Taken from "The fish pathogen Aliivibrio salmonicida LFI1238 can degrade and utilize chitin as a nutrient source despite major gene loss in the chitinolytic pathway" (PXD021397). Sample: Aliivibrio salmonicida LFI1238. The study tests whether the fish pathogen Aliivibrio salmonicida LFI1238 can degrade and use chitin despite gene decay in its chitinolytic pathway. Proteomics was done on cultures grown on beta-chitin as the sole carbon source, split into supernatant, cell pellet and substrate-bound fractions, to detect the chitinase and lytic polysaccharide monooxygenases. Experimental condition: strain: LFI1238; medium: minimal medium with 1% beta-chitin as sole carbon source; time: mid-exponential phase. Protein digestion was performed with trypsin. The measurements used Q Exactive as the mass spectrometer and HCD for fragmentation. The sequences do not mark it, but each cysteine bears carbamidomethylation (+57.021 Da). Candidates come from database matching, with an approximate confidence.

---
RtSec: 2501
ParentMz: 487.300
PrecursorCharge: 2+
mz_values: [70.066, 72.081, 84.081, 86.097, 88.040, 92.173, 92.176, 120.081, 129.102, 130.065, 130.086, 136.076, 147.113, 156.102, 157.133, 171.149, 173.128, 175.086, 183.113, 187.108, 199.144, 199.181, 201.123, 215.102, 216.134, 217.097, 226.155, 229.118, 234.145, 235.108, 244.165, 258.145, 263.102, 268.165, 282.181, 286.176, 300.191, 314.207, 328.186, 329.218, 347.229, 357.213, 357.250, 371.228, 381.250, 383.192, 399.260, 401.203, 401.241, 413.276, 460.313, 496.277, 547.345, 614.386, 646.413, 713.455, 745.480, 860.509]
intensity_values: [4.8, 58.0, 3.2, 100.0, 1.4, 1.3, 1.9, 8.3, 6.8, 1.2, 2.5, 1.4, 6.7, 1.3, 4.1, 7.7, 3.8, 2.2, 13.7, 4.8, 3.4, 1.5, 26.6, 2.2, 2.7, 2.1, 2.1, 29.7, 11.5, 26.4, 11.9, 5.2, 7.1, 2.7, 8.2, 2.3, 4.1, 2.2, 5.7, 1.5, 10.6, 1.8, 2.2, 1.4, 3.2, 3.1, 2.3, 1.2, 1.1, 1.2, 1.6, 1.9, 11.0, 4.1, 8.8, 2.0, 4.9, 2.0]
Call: LDVVSILSK
Est. probability: 0.99
Alternative assignments: -
PTMs: none
Molecular formula: C44H80N10O14
Monoisotopic mass: 972.5855 Da
Matched intensity: 72%
Backbone bonds with an ion: 8 of 8
From protein: Protein translocase subunit SecA (secA, B6ELG8)
Measured neutral mass: 972.585 Da
Residues the ladder does not order: none
Assigned peaks: 72.081 Imm-V | 84.081 Imm-K-NH3 | 86.097 Imm-L/I | 88.040 Imm-D | 129.102 y1-H2O | 130.086 y1-NH3 | 147.113 y1 | 171.149 VV-CO internal | 187.108 VS internal | 199.144 VV internal | 201.123 a2 | 215.102 DV internal | 216.134 y2-H2O | 229.118 b2 | 234.145 y2 | 268.165 VVS-H2O internal | 286.176 VVS internal | 300.191 a3 | 314.207 SIL internal | 328.186 b3 | 329.218 y3-H2O | 347.229 y3 | 399.260 VVSI internal | 401.203 DVVS internal | 401.241 SILS internal | 413.276 VSIL internal | 460.313 y4 | 496.277 b5-H2O | 547.345 y5 | 646.413 y6 | 745.480 y7 | 860.509 y8